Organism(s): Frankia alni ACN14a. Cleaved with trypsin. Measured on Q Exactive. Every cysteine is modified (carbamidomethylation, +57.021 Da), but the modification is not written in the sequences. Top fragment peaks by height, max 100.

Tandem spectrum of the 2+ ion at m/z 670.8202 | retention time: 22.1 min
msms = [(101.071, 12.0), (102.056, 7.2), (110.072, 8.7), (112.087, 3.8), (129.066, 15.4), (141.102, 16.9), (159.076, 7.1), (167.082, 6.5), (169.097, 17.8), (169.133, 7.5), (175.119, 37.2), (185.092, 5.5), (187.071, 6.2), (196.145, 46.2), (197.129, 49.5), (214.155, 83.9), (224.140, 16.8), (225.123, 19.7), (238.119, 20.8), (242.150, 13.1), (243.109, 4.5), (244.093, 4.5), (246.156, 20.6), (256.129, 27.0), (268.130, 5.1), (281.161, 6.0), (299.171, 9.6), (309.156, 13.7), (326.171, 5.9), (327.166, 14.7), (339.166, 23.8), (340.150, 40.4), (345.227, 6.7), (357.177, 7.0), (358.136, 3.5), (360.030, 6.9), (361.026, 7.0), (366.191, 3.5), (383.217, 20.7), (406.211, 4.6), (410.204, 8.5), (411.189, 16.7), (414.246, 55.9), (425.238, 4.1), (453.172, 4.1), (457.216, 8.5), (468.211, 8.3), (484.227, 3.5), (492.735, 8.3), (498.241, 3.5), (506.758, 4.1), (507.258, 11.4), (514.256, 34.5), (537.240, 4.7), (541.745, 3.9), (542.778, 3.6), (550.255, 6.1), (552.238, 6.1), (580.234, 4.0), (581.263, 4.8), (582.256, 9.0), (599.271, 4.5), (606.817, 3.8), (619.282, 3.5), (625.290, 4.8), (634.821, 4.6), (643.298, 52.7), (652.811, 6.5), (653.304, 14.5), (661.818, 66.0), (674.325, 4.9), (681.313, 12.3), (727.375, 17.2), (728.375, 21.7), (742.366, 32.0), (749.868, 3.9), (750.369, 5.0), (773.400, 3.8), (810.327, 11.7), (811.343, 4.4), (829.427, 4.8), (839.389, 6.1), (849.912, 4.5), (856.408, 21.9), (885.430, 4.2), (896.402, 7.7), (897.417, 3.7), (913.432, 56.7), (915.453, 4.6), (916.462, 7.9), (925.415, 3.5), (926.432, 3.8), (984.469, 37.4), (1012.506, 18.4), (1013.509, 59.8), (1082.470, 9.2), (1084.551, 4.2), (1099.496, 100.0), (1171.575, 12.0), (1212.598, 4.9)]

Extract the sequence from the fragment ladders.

A neutral mass of 1339.626 Da follows from the precursor at m/z 670.8202 with charge 2+.

y-ion ladder, read starting at the C-terminus, from H2O plus a proton (19.018):
y1 175.119: +156.101 = R
y2 246.156: +71.037 = A
y3 383.217: +137.061 = H
y4 514.256: +131.039 = M
y5 643.298: +129.042 = E
y6 742.366: +99.068 = V
y7 856.408: +114.042 = N
y8 913.432: +57.024 = G
y9 984.469: +71.037 = A
y10 1099.496: +115.027 = D
Subtracting the last y ion from MH+: 241.14 = a gap that fits L/I + Q (order open)

b ladder (N-terminus first), start = proton (1.007):
b2 242.150: +241.143 = a gap that fits L/I + Q (order open)
b3 357.177: +115.027 = D

These steps get as far as [gap 241.143]DAGNVEMHAR, leaving the gaps open.

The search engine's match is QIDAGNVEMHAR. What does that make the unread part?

241.143 = QI (calculated 241.143)
The peptide's calculated mass is 1339.630 Da.

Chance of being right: 99%
Ions assigned:
101.071 → a1
102.056 → imm E
110.072 → imm H
112.087 → imm R-NH3
129.066 → internal AG
159.076 → internal DA-CO
175.119 → y1
187.071 → internal DA
214.155 → a2
224.140 → b2-H2O
225.123 → b2-NH3
242.150 → b2
243.109 → internal AGN
244.093 → internal DAG
246.156 → y2
339.166 → b3-H2O
340.150 → b3-NH3
357.177 → b3
358.136 → internal DAGN
366.191 → y3-NH3
383.217 → y3
410.204 → b4-H2O
411.189 → b4-NH3
457.216 → y8(2+)
468.211 → b5-NH3
484.227 → y9-NH3(2+)
492.735 → y9(2+)
514.256 → y4
550.255 → y10(2+)
581.263 → b6-H2O
582.256 → b6-NH3
625.290 → y5-H2O
643.298 → y5
661.818 → precursor-H2O(2+)
742.366 → y6
839.389 → y7-NH3
856.408 → y7
896.402 → y8-NH3
913.432 → y8
984.469 → y9
1082.470 → y10-NH3
1099.496 → y10
Further peaks fit a co-eluting peptide: APSAPSTPTDPAAR, 2+, precursor 669.84. Ions: b2 169.097, b3 256.129, b4 327.166, y4 414.246, y7 727.375, y9 915.453, y10 1012.506